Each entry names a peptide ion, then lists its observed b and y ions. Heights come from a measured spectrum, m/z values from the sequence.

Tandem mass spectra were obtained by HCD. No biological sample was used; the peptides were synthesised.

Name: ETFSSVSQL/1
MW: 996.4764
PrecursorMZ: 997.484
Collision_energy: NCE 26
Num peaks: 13
231.098 13 b2
260.160 41 y2
347.193 80 y3
378.166 27 b3
446.261 35 y4
465.198 54 b4
533.293 35 y5
552.230 56 b5
620.325 40 y6
651.298 100 b6
738.330 57 b7
767.393 32 y7
866.389 44 b8

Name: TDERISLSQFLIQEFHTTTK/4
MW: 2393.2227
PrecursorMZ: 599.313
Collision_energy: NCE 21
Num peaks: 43
147.113 4 y1
217.082 13 b2
294.161 2 y5++
351.674 8 b6++
367.695 3 y6++
406.556 4 y10+++
408.217 6 b7++
432.217 1 y7++
450.256 2 y4
451.733 12 b8++
455.578 12 y11+++
496.246 14 y8++
498.265 12 y12+++
502.226 2 b4
515.762 20 b9++
527.275 18 y13+++
552.788 53 y9++
564.970 2 y14+++
587.315 4 y5
589.296 28 b10++
609.330 73 y10++
615.310 5 b5
645.838 6 b11++
682.864 100 y11++
683.709 2 y17+++
702.342 15 b6
716.364 2 b18+++
726.723 26 y18+++
734.383 4 y6
746.893 29 y12++
765.066 12 y19+++
766.409 2 b13++
790.409 34 y13++
815.426 26 b7
830.931 3 b14++
846.951 7 y14++
863.426 5 y7
890.467 2 y15++
902.458 9 b8
991.484 5 y8
1030.516 13 b9
1104.568 2 y9
1177.585 4 b10

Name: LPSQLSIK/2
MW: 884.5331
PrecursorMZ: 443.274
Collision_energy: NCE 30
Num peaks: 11
147.113 18 y1
211.144 11 b2
260.197 3 y2
347.229 5 y3
386.732 100 y7++
426.235 4 b4
460.313 3 y4
588.372 5 y5
626.351 3 b6
675.404 34 y6
772.456 32 y7

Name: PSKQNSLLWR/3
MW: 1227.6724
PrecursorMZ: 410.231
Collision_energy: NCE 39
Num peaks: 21
157.097 9 b3++
175.119 63 y1
185.092 7 b2
221.126 2 b4++
237.645 2 y3++
278.148 1 b5++
294.187 1 y4++
313.187 7 b3
321.664 2 b6++
361.198 61 y2
441.246 11 b4
474.282 100 y3
522.801 2 y8++
527.788 1 b9++
555.289 3 b5
587.366 29 y4
642.321 2 b6
674.398 18 y5
755.405 1 b7
788.441 15 y6
916.500 17 y7

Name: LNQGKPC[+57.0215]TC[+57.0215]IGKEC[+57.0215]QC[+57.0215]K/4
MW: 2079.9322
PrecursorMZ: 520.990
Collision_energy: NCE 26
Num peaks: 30
147.113 2 y1
228.134 21 b2
307.143 1 y2
356.193 3 b3
394.840 1 y9+++
426.689 1 y6++
428.523 1 y10+++
450.224 1 b8++
455.199 7 y7++
511.742 8 y8++
514.217 14 y12+++
530.239 1 b9++
549.586 1 b14+++
556.916 5 y13+++
575.923 43 y14+++
591.757 8 y9++
595.233 2 y4
618.609 65 y15+++
642.281 6 y10++
645.616 29 b16+++
656.623 100 y16+++
722.296 3 y11++
724.275 4 y5
770.822 64 y12++
834.870 1 y13++
852.370 1 y6
863.381 11 y14++
909.392 5 y7
1022.476 1 y8
1182.506 1 y9

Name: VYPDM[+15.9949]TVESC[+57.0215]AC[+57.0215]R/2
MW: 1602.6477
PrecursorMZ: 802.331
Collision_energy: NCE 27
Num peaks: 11
263.139 5 b2
565.225 4 y9++
653.249 8 y5
671.265 100 y11++
752.797 8 y12++
782.292 12 y6
881.360 6 y7
982.408 9 y8
1129.443 4 y9
1244.470 5 y10
1341.523 12 y11

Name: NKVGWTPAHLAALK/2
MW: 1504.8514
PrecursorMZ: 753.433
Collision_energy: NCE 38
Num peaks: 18
147.113 32 y1
243.145 95 b2
260.197 24 y2
331.234 13 y3
342.214 100 b3
399.235 8 b4
402.271 31 y4
496.259 14 b9++
515.355 27 y5
552.801 8 b10++
585.314 13 b5
652.414 38 y6
723.451 12 y7
820.504 82 y8
854.452 11 b8
921.552 35 y9
1164.652 69 y11
1263.721 36 y12

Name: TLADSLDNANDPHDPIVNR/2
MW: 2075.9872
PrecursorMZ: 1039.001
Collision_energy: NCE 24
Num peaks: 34
175.119 5 y1
215.139 3 b2
289.162 9 y2
388.230 8 y3
401.203 1 b4
488.235 2 b5
598.367 55 y5
601.319 3 b6
681.331 5 y12++
713.394 10 y6
716.346 10 b7
738.845 3 y13++
795.387 3 y14++
830.389 3 b8
838.903 21 y15++
850.453 1 y7
896.416 7 y16++
901.426 6 b9
931.935 12 y17++
947.506 100 y8
988.477 1 y18++
1015.469 4 b10
1062.533 7 y9
1130.496 48 b11
1176.576 8 y10
1247.613 5 y11
1361.656 11 y12
1364.608 7 b13
1476.683 8 y13
1479.635 29 b14
1589.767 2 y14
1676.799 1 y15
1689.771 5 b16
1788.840 3 b17

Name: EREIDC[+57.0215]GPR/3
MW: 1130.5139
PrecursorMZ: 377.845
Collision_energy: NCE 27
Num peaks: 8
175.119 75 y1
272.172 70 y2
286.151 15 b2
329.193 100 y3
415.194 29 b3
489.224 73 y4
604.251 19 y5
643.305 46 b5

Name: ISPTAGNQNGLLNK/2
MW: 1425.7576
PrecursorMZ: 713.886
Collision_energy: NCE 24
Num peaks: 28
147.113 1 y1
201.123 3 b2
261.156 3 y2
298.176 1 b3
374.240 3 y3
399.224 1 b4
470.261 2 b5
487.324 1 y4
514.778 1 y10++
527.282 1 b6
544.345 1 y5
565.302 1 y11++
613.828 100 y12++
641.325 1 b7
657.344 11 y13++
658.388 1 y6
769.384 1 b8
786.447 1 y7
883.427 1 b9
900.490 1 y8
957.511 7 y9
1028.548 4 y10
1053.532 1 b11
1129.596 2 y11
1166.616 1 b12
1226.649 4 y12
1280.659 1 b13
1313.681 1 y13